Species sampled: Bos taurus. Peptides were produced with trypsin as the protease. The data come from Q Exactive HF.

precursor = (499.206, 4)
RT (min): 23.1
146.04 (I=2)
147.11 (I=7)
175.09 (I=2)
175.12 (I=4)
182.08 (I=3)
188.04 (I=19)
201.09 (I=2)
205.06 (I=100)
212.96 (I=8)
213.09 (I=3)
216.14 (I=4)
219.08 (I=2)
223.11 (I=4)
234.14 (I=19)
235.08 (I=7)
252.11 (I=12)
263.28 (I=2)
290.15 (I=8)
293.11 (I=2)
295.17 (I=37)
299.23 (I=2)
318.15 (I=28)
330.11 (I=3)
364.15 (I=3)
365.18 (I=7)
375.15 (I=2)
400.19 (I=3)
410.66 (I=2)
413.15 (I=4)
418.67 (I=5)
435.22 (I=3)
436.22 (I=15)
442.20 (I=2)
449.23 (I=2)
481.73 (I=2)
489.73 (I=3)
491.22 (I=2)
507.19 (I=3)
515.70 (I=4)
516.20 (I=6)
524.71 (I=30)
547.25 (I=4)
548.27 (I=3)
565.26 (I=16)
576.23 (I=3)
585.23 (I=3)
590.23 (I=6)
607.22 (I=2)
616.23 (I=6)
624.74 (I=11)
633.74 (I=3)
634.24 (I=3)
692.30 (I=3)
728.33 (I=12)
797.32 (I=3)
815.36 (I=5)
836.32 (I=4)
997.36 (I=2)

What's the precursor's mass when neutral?
The neutral mass is 1992.795 Da, from (m/z − 1.00728) × 4.

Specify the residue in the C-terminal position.
That is lysine (K).

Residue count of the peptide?
The peptide has 18 residues.

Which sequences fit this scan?
NHGESSHSPDMSYEAMSK
Posterior probability: 0.99

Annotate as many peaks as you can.
147.11: y1 | 216.14: y2-H2O | 234.14: y2 | 235.08: b2-NH3 | 252.11: b2 | 364.15: int YEA | 365.18: y3 | 375.15: b7(2+) | 418.67: b8(2+) | 436.22: y4 | 515.70: b10-H2O(2+) | 516.20: b10-NH3(2+) | 524.71: b10(2+) | 547.25: y5-H2O | 565.26: y5 | 590.23: b11(2+) | 624.74: b12-H2O(2+) | 633.74: b12(2+) | 634.24: b12(2+) iso1 | 728.33: y6 | 815.36: y7 | 836.32: b8

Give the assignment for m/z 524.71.
The ion b10(2+) accounts for m/z 524.71: the first 10 residues (NHGESSHSPD), charge 2+.

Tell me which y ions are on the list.
y1, y2, y3, y4, y5, y6 and y7.

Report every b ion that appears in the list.
b2, b7, b8, b10, b11 and b12.

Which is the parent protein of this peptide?
sn-1-specific diacylglycerol lipase ABHD11 (ABHD11, Q3SZ73), residues 92 to 109.